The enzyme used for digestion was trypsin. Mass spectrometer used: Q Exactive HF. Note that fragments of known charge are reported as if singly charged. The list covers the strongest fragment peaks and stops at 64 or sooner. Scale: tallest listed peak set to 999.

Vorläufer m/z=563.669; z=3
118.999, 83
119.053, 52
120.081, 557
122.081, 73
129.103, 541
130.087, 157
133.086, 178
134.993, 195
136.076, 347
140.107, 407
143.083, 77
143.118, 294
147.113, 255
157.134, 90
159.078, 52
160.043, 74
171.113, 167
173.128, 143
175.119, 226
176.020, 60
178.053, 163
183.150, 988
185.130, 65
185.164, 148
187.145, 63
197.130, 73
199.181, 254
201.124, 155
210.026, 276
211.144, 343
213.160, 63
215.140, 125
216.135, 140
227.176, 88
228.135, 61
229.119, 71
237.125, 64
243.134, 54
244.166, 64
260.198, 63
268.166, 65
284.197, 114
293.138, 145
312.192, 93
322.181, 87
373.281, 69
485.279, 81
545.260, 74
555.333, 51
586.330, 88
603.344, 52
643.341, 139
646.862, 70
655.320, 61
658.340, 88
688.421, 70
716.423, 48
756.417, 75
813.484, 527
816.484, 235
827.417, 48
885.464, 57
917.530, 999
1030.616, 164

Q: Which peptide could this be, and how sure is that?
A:
- GLLLTYSKPLTGQGLK	99%

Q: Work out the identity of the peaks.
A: 129.10 [y1-H2O+], 813.48 [y8+], 136.08 [imm. Y], 143.12 [a2+], 147.11 [y1+], 816.48 [y15++], 171.11 [b2+], 130.09 [y1-NH3+], 284.20 [b3+], 312.19 [int. PLT], 586.33 [y6-NH3+], 485.28 [y5-NH3+], 646.86 [y12++], 260.20 [y2+], 603.34 [y6+], 716.42 [y7+]

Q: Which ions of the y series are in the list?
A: y1, y2, y6, y7, y8, y12 and y15.

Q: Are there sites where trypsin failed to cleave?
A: Missed cleavages: none.